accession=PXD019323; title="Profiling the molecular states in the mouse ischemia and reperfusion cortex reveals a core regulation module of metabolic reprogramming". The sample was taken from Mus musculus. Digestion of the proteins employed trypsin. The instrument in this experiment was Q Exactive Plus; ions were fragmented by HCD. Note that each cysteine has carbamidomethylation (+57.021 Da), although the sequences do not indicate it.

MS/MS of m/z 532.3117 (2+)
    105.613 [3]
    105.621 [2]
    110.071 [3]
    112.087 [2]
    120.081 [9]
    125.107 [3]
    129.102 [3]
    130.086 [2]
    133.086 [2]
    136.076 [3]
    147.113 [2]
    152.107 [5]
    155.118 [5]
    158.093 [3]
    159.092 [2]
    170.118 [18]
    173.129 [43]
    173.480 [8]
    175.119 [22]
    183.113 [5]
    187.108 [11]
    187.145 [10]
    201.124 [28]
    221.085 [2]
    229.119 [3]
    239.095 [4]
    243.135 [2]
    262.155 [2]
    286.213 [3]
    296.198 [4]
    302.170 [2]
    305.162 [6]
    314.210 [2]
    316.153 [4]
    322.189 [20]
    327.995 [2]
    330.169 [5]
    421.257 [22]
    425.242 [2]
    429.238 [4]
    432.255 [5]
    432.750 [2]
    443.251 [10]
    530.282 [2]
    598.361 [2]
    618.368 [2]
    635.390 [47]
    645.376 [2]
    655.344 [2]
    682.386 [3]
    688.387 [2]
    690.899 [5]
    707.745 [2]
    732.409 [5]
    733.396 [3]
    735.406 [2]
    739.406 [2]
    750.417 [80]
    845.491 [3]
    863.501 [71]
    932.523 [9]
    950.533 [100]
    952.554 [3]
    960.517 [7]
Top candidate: LSLDK(hib)VFR - fairly high
Modified residues: hydroxyisobutyrylation on K5
Chemical formula: C49H82N12O14
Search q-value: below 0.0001
Protein's organism: Mus musculus
Precursor neutral mass: 1062.609 Da
Ion assignments: imm R-NH3 = 112.087 | imm F = 120.081 | y1-NH3 = 158.093 | a2 = 173.129 | y1 = 175.119 | b2-H2O = 183.113 | b2 = 201.124 | int LD = 229.119 | a3 = 286.213 | b3-H2O = 296.198 | int DK(hib)-CO = 302.170 | y2-NH3 = 305.162 | b3 = 314.210 | int SLD = 316.153 | y2 = 322.189 | int DK(hib) = 330.169 | y3 = 421.257 | b4 = 429.238 | y6^2 = 432.255 | int LDK(hib) = 443.251 | int SLDK(hib) = 530.282 | y4-NH3 = 618.368 | y4 = 635.390 | y5-H2O = 732.409 | y5-NH3 = 733.396 | y5 = 750.417 | y6-H2O = 845.491 | y6 = 863.501 | y7-H2O = 932.523 | y7 = 950.533